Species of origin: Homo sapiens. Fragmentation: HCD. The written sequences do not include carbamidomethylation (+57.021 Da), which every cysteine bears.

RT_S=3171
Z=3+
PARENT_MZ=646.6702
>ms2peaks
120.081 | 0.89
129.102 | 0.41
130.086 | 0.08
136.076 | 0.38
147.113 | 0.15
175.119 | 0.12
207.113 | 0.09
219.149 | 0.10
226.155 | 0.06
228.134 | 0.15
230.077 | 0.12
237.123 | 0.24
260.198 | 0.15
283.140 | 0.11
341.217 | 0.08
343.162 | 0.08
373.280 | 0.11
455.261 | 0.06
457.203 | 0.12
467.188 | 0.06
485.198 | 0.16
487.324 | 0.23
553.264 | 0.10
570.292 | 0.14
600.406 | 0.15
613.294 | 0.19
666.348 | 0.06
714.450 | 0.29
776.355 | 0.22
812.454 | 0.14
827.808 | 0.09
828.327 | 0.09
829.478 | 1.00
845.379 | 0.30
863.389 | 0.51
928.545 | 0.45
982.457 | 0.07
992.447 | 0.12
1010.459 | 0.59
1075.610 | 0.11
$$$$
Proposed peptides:
- KPGQSN(+0.98)YSFVDNLNLLK - 0.70
- KPGQ(+0.98)SNYSFVDNLNLLK - 0.30
The site of the modification is ambiguous.
Protein match: Secretogranin-3 (SCG3, Q8WXD2); Neutral mass: 1936.989 Da
Matched peaks for the leading candidate: 829.478 is y_7, 120.081 is imm F, 1010.459 is b_9, 863.389 is b_8, 928.545 is y_8, 129.102 is y_1-18, 136.076 is imm Y, 845.379 is b_8-18, 714.450 is y_6, 487.324 is y_4, 776.355 is b_7, 613.294 is b_6, 485.198 is internal PGQSN(+0.98), 228.134 is internal NL, 600.406 is y_5, 147.113 is y_1, 260.198 is y_2, 812.454 is y_7-17, 457.203 is internal DNLN, 230.077 is internal DN, 992.447 is b_9-18, 283.140 is internal PGQ, 373.280 is y_3, 1075.610 is y_9, 130.086 is y_1-17, 341.217 is internal LNL, 343.162 is internal DNL, 982.457 is a_9, 455.261 is internal NLNL, 226.155 is b_2